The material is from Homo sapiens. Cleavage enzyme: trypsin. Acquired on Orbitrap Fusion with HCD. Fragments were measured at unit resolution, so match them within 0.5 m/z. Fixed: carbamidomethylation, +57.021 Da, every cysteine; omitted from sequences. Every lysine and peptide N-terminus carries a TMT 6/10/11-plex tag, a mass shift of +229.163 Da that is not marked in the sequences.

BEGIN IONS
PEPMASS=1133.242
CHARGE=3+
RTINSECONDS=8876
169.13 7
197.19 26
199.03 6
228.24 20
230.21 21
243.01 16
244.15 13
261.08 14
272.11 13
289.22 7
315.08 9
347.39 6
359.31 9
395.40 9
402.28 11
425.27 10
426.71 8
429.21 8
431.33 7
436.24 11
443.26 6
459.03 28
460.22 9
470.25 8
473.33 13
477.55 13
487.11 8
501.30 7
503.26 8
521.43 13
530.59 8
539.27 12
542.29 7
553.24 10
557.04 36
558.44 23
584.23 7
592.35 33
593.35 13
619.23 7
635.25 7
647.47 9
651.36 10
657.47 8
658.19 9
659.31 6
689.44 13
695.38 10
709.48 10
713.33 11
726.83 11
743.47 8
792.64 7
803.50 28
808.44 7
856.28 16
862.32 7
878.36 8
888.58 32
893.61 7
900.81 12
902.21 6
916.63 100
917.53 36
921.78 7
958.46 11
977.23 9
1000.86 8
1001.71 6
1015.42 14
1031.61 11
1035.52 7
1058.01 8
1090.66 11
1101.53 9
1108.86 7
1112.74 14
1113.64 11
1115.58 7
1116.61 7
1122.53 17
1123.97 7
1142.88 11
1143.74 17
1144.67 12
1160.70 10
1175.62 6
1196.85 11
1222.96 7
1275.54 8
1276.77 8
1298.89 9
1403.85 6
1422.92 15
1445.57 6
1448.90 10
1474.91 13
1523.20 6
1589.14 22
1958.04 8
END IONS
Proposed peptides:
- FSGAPNLPVYVVDCSSSGTSILTGSAIQVQN [90%]
Mods: only the fixed ones; Monoisotopic mass: 3396.7074 Da; Explained intensity: 35%; Bond coverage: 9 of 30; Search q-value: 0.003; Source protein: Structural maintenance of chromosomes flexible hinge domain-containing protein 1 (SMCHD1, A6NHR9); Protein's organism: Homo sapiens; Peptide ends: one end was not made by the enzyme; Order not shown by the fragments: F1-G3, P8-V9, Y10-S20, T23-V29, Q30-N31
Annotated peaks:
261.08 → y2
402.28 → b6++
459.03 → b7++
470.25 → y4-H2O
503.26 → b3-H2O
521.43 → b3
557.04 → b9++
592.35 → b4
593.35 → b4 iso1
689.44 → b5
803.50 → b6
888.58 → a7
916.63 → b7
917.53 → y9
1112.74 → b9
1113.64 → b9 iso1
1143.74 → y11
1144.67 → y11 iso1
1175.62 → b21-H2O++